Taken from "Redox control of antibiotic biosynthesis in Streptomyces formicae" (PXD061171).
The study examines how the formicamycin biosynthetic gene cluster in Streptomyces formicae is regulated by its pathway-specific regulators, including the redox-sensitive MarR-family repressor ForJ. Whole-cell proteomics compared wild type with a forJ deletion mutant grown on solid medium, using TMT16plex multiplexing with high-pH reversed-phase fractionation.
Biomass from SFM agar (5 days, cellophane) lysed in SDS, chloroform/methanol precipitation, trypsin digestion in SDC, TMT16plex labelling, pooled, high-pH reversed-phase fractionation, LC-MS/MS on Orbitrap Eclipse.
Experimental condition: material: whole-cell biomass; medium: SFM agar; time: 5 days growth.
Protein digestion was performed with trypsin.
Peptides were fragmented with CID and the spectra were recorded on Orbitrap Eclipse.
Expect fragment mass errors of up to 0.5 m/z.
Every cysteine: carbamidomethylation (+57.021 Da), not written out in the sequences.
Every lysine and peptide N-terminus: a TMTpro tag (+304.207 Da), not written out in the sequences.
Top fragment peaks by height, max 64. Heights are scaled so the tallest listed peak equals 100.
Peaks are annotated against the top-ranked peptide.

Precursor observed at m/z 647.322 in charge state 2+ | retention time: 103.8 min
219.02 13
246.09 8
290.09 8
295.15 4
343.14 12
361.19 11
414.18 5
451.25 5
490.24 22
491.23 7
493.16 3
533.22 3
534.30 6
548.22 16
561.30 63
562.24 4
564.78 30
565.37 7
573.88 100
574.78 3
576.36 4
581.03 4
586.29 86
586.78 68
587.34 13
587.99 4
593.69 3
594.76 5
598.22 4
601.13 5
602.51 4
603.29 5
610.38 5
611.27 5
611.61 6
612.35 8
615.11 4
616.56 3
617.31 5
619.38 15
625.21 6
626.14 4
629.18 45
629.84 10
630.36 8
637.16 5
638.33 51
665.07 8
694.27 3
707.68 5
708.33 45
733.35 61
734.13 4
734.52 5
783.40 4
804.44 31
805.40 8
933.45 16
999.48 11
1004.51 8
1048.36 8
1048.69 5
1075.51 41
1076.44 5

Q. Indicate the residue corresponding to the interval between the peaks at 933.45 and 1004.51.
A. They sit 71.06 apart, and that matches alanine (A) (residue mass 71.04).

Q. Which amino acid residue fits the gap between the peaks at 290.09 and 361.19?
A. Delta = 71.10; match: alanine (A) (residue mass 71.04).

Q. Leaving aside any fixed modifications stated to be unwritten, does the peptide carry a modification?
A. No, none to report.

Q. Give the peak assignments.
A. y2 (290.09) | y3-H2O (343.14) | y3 (361.19) | y4 or b3 (490.24) | b4 (561.30) | b4 isotope (562.24) | precursor-H2O++ (638.33) | y7 (733.35) | y8 or b7 (804.44) | b8 (933.45) | b9 (1004.51)

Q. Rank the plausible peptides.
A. GAGAGEGEADR - 95%

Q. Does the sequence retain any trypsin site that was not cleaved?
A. It has none.

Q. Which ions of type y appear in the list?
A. y2, y3 and y7.

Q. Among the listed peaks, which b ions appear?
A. b4, b8 and b9.

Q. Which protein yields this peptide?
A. Transcriptional regulator, TetR family (KY5_4154c, A0A291QC21), residues 195 to 205.